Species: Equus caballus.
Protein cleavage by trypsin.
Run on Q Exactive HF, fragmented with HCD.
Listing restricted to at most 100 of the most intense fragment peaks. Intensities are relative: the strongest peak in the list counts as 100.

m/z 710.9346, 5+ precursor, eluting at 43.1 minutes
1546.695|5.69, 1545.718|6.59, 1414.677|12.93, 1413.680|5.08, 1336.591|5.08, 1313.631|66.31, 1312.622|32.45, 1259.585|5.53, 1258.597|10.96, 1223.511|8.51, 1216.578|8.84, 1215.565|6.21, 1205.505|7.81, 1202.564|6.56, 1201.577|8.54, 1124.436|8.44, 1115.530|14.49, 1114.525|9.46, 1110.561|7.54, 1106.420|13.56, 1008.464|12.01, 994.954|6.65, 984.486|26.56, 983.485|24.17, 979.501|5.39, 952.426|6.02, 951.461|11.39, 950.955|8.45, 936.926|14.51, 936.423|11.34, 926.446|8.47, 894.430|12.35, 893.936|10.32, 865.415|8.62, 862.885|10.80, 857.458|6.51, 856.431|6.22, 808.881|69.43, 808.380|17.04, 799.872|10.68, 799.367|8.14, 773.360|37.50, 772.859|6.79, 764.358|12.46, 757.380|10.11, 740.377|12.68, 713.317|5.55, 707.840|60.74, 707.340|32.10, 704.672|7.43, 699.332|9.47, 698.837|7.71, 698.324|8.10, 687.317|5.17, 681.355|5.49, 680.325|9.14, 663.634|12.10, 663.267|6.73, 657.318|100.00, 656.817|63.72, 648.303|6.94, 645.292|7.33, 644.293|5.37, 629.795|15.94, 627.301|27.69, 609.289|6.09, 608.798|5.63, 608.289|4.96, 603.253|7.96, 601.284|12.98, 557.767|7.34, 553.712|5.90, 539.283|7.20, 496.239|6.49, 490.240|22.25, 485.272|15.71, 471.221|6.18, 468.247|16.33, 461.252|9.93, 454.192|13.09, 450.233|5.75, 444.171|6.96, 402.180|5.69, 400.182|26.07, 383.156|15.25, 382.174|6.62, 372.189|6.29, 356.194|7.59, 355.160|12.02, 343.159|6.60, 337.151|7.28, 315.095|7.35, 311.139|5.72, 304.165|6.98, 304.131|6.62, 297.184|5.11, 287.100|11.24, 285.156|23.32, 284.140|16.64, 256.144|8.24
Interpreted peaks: y4 at 461.252, y10 at 1258.597, y10²⁺ at 629.795, y11²⁺ +T at 680.325, y13 +SV at 1545.718, y13²⁺ at 773.360, y16²⁺ +PWC(cam) at 994.954, y16³⁺ at 663.634, b3 +TYH at 402.180, b5 +TC(cam) at 663.267, b10 at 1124.436, b11 +V at 1223.511, b12 +L at 1336.591, y7-H2O at 865.415, y13-H2O²⁺ at 764.358, b10-H2O at 1106.420, b10-H2O²⁺ at 553.712, b11-H2O at 1205.505, b11-H2O²⁺ at 603.253, b14-H2O²⁺ at 772.859, precursor-H2O⁵⁺ at 707.340
ID: TYHTC(cam)TTDGSVLLIPWC(cam)SVTPDYDLH(cam)GAWK
Probability: 25%
Other contenders: TYHTC(cam)TTDGSVLLIPWC(cam)SVTPD(cam)YDLHGAWK (confidence 5%); TYHTC(cam)TTDGSVLLIPWC(cam)SVTPDYD(cam)LHGAWK (confidence 5%)
The site of the modification is ambiguous.